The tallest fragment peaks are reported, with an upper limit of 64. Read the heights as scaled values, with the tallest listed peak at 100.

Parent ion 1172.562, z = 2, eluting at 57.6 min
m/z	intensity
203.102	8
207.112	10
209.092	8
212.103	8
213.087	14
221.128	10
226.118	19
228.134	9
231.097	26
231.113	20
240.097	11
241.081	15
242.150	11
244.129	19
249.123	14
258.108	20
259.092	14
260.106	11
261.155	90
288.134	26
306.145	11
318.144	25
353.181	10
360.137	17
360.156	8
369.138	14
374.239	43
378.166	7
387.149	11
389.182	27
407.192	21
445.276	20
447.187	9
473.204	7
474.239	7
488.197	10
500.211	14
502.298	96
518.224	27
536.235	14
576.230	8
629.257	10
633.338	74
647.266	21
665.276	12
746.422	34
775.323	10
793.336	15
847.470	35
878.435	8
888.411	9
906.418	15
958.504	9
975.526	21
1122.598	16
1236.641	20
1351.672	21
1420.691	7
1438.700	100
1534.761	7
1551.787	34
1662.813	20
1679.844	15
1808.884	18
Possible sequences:
* ASFTEEQLSDNFQTLMGAINK, probability 99%
PTMs: none
Theoretical neutral mass: 2343.1053 Da
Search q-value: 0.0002
Precursor neutral mass: 2343.109 Da
Order not fixed by the main ion series: A1-F3, N20-K21
Ion assignments:
203.102  int TE-CO
213.087  int TE-H2O
221.128  int FT-CO
228.134  int IN
231.097  int TE
231.113  int FT-H2O
240.097  int EQ-H2O
241.081  int EE-H2O
242.150  int QL
244.129  y2-NH3
249.123  int FT
258.108  int EQ
259.092  int EE
260.106  int MGA
261.155  y2
288.134  b3-H2O
306.145  b3
360.137  int TEE
360.156  int FTE-H2O
369.138  int EEQ-H2O
374.239  y3
378.166  int FTE
387.149  int EEQ
389.182  b4-H2O
407.192  b4
445.276  y4
474.239  int QTLM
488.197  int TEEQ
502.298  y5
518.224  b5-H2O
536.235  b5
633.338  y6
647.266  b6-H2O
665.276  b6
746.422  y7
775.323  b7-H2O
793.336  b7
847.470  y8
888.411  b8-H2O
906.418  b8
958.504  y9-NH3
975.526  y9
1122.598  y10
1236.641  y11
1351.672  y12
1420.691  y13-H2O
1438.700  y13
1534.761  y14-NH3
1551.787  y14
1662.813  y15-NH3
1679.844  y15
1808.884  y16

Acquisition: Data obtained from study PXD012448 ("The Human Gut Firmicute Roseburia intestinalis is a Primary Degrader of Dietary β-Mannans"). Derived from Roseburia intestinalis L1-82. Sample conditions: strain: L1-82; genome: PRJNA30005; medium: YCFA with 0.5% acetylated galactoglucomannan; time: mid-exponential phase. The digesting enzyme was trypsin. How were the spectra acquired? On Q Exactive, using HCD.